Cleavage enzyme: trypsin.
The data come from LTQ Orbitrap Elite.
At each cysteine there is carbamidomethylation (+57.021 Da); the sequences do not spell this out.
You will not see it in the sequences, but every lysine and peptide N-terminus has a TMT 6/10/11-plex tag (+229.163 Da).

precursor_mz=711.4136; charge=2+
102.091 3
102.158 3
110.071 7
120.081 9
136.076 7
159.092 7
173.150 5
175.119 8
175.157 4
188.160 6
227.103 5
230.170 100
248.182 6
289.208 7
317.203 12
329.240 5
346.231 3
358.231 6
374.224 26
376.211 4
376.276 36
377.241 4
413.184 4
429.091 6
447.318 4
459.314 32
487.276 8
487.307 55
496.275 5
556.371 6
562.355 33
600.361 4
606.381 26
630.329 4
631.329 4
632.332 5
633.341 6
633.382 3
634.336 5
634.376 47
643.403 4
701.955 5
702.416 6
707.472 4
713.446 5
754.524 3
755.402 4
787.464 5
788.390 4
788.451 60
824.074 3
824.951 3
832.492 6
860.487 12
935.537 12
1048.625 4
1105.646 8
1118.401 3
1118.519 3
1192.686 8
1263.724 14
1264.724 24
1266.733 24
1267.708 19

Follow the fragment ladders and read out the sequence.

Taking the precursor at m/z 711.4136 with its charge of 2+, we get a neutral mass of 1420.813 Da.

Stepping through the y ions from the C-terminus, beginning from water plus a proton (19.018):
y1 376.276: +357.258 = K(+229.16)
y2 562.355: +186.079 = W
y4 788.451: +226.096 = a gap consistent with E + P
Gap between the last y ion and the whole peptide (MH+): 633.37 = an unresolved gap

b ions, from the N-terminus, starting at a proton (1.007):
b1 317.203: +316.196 = S with the terminal +229.16
b2 374.224: +57.021 = G
b3 487.307: +113.083 = L/I
b4 634.376: +147.069 = F

So far the sequence reads SGLF{226.096}WK, with masses in place of the unread parts. I and L are not distinguished.

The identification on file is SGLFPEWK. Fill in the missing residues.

226.096 Da is PE, whose residues add up to 226.095.
Calculated mass 1420.812 Da; observed 1420.813 Da.

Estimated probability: 0.99
Fragment annotation: 376.276 = y1+ | 562.355 = y2+ | 788.451 = y4+ | 317.203 = b1+ | 374.224 = b2+ | 487.307 = b3+ | 634.376 = b4+ | 289.208 = a1+ | 346.231 = a2+ | 459.314 = a3+ | 606.381 = a4+ | 227.103 = PE internal | 413.184 = PEW internal | 120.081 = imm. F | 159.092 = imm. W | 230.170 = intact tag